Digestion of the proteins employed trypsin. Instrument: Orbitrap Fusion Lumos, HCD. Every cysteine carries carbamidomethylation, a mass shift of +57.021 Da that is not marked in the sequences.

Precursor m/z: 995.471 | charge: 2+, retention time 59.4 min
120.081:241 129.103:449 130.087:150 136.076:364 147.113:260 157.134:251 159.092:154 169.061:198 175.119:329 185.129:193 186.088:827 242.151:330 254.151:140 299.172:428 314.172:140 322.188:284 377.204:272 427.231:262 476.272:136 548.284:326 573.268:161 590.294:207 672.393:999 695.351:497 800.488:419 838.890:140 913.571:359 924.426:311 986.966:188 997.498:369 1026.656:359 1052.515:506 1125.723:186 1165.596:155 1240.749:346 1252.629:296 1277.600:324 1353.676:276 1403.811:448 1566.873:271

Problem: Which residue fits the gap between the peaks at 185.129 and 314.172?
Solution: They sit 129.043 apart, and that matches glutamate (E) (residue mass 129.043).

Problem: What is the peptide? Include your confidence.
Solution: ALECYTSIKNDFPEFR (firm)

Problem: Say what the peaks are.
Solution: y1 at 175.119, y2 at 322.188, y4 at 548.284, y5 at 695.351, y7 at 924.426, y8 at 1052.515, y9 at 1165.596, y10 at 1252.629, y11 at 1353.676, y13^2 at 838.890, b2 at 185.129, b3 at 314.172, a2 at 157.134, prec-NH3^2 at 986.966, Imm-F at 120.081, Imm-Y at 136.076

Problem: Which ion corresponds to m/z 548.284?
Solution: The peak at m/z 548.284 is assigned to y4, which represents the last 4 residues (PEFR), charge 1+.